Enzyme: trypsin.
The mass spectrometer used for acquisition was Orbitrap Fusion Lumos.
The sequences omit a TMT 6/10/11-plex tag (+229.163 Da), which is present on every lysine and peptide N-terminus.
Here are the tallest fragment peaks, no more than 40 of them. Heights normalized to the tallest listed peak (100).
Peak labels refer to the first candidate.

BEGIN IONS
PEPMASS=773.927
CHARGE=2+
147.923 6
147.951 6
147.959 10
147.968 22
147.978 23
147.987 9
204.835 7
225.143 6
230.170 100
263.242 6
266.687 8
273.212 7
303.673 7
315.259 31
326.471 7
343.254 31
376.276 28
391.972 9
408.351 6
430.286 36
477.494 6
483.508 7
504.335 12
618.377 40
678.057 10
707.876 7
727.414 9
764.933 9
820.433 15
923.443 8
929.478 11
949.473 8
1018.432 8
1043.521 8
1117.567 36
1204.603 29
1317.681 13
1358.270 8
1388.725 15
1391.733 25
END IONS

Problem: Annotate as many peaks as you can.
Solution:
intact tag	230.170
y3	618.377
y8	1117.567
b2	430.286
a1	315.259
b1	343.254
y9	1204.603
y1	376.276
y5	820.433
y2	504.335
b7	929.478
b5	727.414
b8	1043.521
y6	949.473

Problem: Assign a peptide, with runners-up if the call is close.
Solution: LSPAESDNQK - confident

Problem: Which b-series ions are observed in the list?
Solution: b1, b2, b5, b7 and b8.

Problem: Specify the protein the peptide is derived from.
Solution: Protein phosphatase 1 regulatory subunit 18 (PPP1R18, A0A8P0S6F7), residues 486 to 495 (shared; other genes: 1).